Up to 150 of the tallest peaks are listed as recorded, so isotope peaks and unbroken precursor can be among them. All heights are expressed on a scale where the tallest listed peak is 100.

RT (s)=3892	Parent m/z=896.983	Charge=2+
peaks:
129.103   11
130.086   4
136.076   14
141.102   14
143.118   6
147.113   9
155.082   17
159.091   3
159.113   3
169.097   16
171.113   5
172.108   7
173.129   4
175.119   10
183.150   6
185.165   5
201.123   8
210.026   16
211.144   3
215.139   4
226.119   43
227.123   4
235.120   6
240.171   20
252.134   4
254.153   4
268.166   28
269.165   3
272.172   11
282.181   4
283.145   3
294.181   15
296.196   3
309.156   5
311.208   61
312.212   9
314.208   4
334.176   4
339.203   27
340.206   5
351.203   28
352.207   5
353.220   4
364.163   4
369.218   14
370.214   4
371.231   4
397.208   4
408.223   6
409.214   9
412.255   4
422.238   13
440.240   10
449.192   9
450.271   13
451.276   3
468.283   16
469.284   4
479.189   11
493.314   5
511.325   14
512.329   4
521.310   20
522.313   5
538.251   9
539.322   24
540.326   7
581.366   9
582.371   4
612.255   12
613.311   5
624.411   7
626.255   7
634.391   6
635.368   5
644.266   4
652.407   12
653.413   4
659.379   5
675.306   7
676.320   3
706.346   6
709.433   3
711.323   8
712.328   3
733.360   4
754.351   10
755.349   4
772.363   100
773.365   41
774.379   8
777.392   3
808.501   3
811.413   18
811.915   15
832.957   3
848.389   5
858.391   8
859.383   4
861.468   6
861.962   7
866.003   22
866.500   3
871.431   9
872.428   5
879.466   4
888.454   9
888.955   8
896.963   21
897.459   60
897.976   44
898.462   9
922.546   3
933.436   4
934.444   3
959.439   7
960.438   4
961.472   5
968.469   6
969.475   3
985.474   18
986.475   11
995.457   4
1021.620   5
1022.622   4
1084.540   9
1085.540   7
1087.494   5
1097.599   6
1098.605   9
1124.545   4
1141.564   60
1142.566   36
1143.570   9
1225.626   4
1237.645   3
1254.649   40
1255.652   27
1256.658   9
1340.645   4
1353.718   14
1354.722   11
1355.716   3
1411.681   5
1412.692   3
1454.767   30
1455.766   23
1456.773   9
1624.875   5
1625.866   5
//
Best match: APGITVIGVNVPHEDFK (99%)
PTMs: none
Monoisotopic mass: 1791.9519 Da
Explained intensity: 61%
Bond coverage: 15 of 16
Order not fixed by the main ion series: E14-D15
Assignments: 129.103 [y1-H2O]; 130.086 [y1-NH3]; 141.102 [a2]; 143.118 [int GI-CO]; 147.113 [y1]; 155.082 [int PG]; 169.097 [b2]; 171.113 [int GI]; 173.129 [int TV-CO]; 201.123 [int TV]; 215.139 [int IT]; 226.119 [b3]; 227.123 [b3 13C]; 235.120 [int PH]; 268.166 [int PGI]; 294.181 [y2]; 296.196 [int ITV-H2O]; 311.208 [a4]; 312.212 [a4 13C]; 314.208 [int ITV]; 339.203 [b4]; 340.206 [b4 13C]; 364.163 [int PHE]; 371.231 [int GITV]; 422.238 [b5-H2O]; 468.283 [int PGITV]; 469.284 [int PGITV 13C]; 479.189 [int PHED]; 511.325 [a6]; 512.329 [a6 13C]; 521.310 [b6-H2O]; 522.313 [b6-H2O 13C]; 538.251 [y4]; 539.322 [b6]; 540.326 [b6 13C]; 581.366 [int PGITVI]; 582.371 [int PGITVI 13C]; 624.411 [a7]; 626.255 [int PHEDF]; 634.391 [b7-H2O]; 652.407 [b7]; 653.413 [b7 13C]; 675.306 [y5]; 754.351 [y6-H2O]; 755.349 [y6-H2O 13C]; 772.363 [y6]; 773.365 [y6 13C]; 808.501 [b9]; 861.468 [y16++]; 871.431 [y7]; 872.428 [y7 13C]; 985.474 [y8]; 986.475 [y8 13C]; 1084.540 [y9]; 1085.540 [y9 13C]; 1124.545 [y10-NH3]; 1141.564 [y10]; 1142.566 [y10 13C]; 1143.570 [y10 13C2]; 1254.649 [y11]; 1255.652 [y11 13C]; 1256.658 [y11 13C2]; 1353.718 [y12]; 1354.722 [y12 13C]; 1355.716 [y12 13C2]; 1454.767 [y13]; 1455.766 [y13 13C]; 1456.773 [y13 13C2]; 1624.875 [y15]; 1625.866 [y15 13C]

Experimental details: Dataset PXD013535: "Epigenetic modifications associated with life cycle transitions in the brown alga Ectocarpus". Derived from Ectocarpus siliculosus. Experimental condition: strain: Ec32; material: histones from isolated nuclei; extract: acid-extracted histones, SDS-PAGE gel band, protease digest. Proteins were subjected to digestion with trypsin. The spectra come from Q Exactive HF-X, and fragmentation was by HCD.